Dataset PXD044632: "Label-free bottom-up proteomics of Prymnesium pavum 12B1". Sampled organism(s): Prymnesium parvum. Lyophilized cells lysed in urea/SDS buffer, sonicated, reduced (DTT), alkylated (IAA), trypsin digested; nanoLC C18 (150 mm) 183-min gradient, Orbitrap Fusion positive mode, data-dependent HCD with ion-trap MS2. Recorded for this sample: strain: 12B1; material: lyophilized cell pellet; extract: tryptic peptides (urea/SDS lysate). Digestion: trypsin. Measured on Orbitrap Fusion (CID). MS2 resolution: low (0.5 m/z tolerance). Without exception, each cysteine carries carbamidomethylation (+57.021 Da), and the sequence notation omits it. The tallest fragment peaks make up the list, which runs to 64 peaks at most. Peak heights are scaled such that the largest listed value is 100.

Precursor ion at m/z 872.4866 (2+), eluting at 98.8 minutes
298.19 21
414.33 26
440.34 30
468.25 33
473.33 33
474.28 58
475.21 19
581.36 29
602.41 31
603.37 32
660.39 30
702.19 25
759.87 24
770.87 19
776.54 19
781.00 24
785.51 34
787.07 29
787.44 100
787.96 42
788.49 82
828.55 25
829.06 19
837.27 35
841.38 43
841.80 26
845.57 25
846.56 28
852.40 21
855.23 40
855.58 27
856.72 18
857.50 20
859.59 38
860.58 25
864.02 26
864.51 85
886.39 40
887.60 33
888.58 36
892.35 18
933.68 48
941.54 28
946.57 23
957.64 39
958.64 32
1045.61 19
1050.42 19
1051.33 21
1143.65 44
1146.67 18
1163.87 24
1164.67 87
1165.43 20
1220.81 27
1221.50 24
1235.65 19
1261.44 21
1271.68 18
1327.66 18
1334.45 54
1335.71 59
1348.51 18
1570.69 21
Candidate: ALLIGINYVGQQGELR, probability 99%
Modified residues: none
Elemental formula: C78H130N22O23
Theoretical neutral mass: 1742.9679 Da
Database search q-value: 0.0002
Organism: Prymnesium parvum
Order not shown by the fragments: I4-G5, N7-Y8, G10-Q11, E14-R16
Annotation:
y7	787.44
y4	474.28
y8	886.39
b9	957.64
y15²⁺	837.27
b5	468.25
y5	602.41
a5	440.34
b6	581.36
b3	298.19
y4 isotope	475.21
y10-NH3	1146.67
b13	1327.66